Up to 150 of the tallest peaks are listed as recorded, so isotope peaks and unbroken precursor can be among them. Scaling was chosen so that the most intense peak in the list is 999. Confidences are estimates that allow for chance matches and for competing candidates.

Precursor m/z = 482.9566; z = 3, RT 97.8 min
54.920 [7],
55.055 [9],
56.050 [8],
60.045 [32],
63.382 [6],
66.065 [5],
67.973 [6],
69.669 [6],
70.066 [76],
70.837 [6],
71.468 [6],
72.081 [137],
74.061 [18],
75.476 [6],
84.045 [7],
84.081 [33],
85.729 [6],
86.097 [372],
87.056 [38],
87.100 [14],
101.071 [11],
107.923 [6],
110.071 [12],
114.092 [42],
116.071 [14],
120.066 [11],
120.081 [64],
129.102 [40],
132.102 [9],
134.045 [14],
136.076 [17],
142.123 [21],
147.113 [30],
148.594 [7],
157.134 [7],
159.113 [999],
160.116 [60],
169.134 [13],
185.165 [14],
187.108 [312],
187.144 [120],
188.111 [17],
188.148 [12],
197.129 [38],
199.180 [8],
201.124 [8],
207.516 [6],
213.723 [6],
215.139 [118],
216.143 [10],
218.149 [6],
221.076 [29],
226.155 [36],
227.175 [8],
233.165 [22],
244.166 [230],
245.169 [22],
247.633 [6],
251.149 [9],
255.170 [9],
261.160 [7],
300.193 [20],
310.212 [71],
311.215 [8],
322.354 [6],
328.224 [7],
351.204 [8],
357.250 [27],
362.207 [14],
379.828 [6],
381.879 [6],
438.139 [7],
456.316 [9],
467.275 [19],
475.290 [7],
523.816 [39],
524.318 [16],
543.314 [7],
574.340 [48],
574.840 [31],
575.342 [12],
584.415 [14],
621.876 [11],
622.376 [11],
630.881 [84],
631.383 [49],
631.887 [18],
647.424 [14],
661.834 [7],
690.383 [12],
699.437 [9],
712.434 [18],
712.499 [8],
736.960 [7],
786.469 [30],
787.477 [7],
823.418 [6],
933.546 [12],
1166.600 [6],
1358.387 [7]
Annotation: a1 60.045, imm(P) 70.066, imm(V) 72.081, y1^2 74.061, imm(K-17) 84.081, imm(L/I) 86.097, imm(L/I) 13C 87.100, imm(F) 120.081, y1-18 129.102, y1 147.113, a2 159.113, a2 13C 160.116, b2 187.108, internal-LT-28 187.144, b2 13C 188.111, internal-LT-28 13C 188.148, internal-LT-18 197.129, internal-LT 215.139, internal-LT 13C 216.143, y2-18 226.155, internal-LF-28 233.165, y2 244.166, y2 13C 245.169, internal-LF 261.160, b3 300.193, internal-VLP 310.212, internal-VLP 13C 311.215, internal-LTL 328.224, y3 357.250, internal-TLF 362.207, y4 456.316, y8^2 467.275, internal-LTLF 475.290, y9^2 523.816, y9^2 13C 524.318, y10^2 574.340, y10^2 13C 574.840, y10^2 13C2 575.342, y5 584.415, y11-18^2 621.876, y11-18^2 13C 622.376, y11^2 630.881, y11^2 13C 631.383, y11^2 13C2 631.887, y6 699.437, y7 786.469, y7 13C 787.477, y8 933.546
Call: SVLTLFSDKVLPK
Certainty: 99%
PTMs: none; Molecular formula: C68H115N15O19; Precursor error: -1.0 ppm; Intensity explained: 86%; Bonds covered: 11 of 12; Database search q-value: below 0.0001; From protein: Vacuolar protein (CNAG_01314, J9VKQ6); Protein's organism: Cryptococcus neoformans; Precursor neutral mass: 1445.848 Da

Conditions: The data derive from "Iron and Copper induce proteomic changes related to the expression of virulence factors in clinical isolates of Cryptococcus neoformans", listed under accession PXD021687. Sample: Cryptococcus neoformans VNI. Experimental condition: strain: clinical isolate 2807 (VNI); material: cytoplasmic protein extract of yeast cells; medium: minimal medium. Protease: trypsin. Instrument used: Q Exactive HF.